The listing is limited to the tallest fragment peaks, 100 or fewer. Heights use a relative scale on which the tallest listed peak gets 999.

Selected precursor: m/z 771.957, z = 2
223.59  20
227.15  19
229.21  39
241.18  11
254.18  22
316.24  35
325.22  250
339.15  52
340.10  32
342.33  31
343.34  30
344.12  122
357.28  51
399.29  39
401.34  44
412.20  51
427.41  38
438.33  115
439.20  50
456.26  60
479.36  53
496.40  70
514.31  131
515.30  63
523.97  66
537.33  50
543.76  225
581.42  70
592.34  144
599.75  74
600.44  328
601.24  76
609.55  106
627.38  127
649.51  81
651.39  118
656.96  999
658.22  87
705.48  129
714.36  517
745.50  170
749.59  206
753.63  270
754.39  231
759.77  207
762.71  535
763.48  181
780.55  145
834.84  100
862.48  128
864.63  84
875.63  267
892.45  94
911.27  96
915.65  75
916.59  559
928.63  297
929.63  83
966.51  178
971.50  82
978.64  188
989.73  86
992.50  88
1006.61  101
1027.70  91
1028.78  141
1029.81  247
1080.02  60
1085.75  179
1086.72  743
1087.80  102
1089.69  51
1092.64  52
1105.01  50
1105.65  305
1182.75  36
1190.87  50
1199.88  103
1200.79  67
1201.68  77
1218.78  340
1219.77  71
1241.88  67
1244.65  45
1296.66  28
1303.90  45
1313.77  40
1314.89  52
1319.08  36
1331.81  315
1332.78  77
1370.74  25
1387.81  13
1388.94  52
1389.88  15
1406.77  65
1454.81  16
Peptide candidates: {"DDLLGLK(+8.01)ENVIIGK(+8.01)": "very high"}
Modified residues: a heavy SILAC label on K7 and a heavy SILAC label on K14; Elemental formula: C56[13C]12H119N13[15N]4O22; Matched intensity: 57%; Backbone bonds with an ion: 13 of 13; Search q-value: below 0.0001; Organism: Staphylococcus aureus; Residues whose order the peaks leave open: none
Marked peaks: a3 316.24, y3 325.22, b3 344.12, y4 438.33, b5-18 496.40, b5 514.31, y5 537.33, y11(2+) 600.44, b6 627.38, y6 651.39, y12(2+) 656.96, y13-18(2+) 705.48, y13(2+) 714.36, b7-18 745.50, prec-18(2+) 762.71, y7 780.55, b8 892.45, y8 916.59, b9 1006.61, y9 1029.81, y10 1086.72, y10+i 1087.80, b10 1105.65, y11-17 1182.75, y11 1199.88, b11-17 1201.68, b11 1218.78, b11+i 1219.77, a12 1303.90, b12-18 1313.77, b12-17 1314.89, b12 1331.81, b12+i 1332.78, b13-18 1370.74, b13 1388.94, b13+i 1389.88

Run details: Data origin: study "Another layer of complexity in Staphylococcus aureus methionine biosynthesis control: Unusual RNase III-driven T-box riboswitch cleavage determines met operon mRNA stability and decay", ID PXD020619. Species of origin: Staphylococcus aureus subsp. aureus str. Newman. Experimental condition: strain: Newman; material: cells; medium: chemically defined medium without methionine; treatment: methionine addition after methionine deprivation; dose: 10 mM methionine. Protein cleavage by trypsin. Low-resolution MS/MS; allow 0.5 m/z on fragment masses.